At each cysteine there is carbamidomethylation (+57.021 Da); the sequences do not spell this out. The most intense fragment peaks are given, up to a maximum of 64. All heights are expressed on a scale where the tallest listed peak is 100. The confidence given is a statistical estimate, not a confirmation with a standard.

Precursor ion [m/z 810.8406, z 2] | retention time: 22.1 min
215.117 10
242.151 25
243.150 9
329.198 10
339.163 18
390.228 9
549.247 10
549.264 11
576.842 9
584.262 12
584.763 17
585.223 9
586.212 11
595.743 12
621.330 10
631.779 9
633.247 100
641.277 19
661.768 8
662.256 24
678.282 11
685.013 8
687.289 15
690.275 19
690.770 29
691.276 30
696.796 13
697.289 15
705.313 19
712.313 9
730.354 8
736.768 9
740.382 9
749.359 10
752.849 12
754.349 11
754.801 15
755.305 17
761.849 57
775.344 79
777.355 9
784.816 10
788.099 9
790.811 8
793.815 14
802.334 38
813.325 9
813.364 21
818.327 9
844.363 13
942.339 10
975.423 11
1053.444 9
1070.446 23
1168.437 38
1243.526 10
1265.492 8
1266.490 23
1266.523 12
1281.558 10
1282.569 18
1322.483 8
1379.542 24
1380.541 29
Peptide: LQGGPPES[+79.9663]PEDESAK - 99%
Mods: phosphorylation on S8
Mass error: -3.1 ppm
Intensity explained: 53%
Bonds covered: 8 of 14
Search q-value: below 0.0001
Observed mass: 1619.667 Da
Fragment annotation: y5 (549.25), y6 (678.28), y7 (775.34), y8 (942.34), y10 (1168.44), y11 (1265.49), y11++ (633.25), y12++ (661.77), y13 (1379.54), y13++ (690.28), b2 (242.15), y8-H3PO4 (844.36), y10-H3PO4 (1070.45), y11-H3PO4++ (584.26), y13-H3PO4 (1281.56), y13-H3PO4++ (641.28), y14-H3PO4++ (705.31), b4-NH3 (339.16), precursor-H3PO4++ (761.85), precursor-NH3++ (802.33), y11-H3PO4++ 13C (584.76), y13 13C (1380.54)

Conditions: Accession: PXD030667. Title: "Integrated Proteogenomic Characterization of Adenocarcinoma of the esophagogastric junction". Source species: Homo sapiens. Peptides were generated by digestion with trypsin. Spectra from autoflex.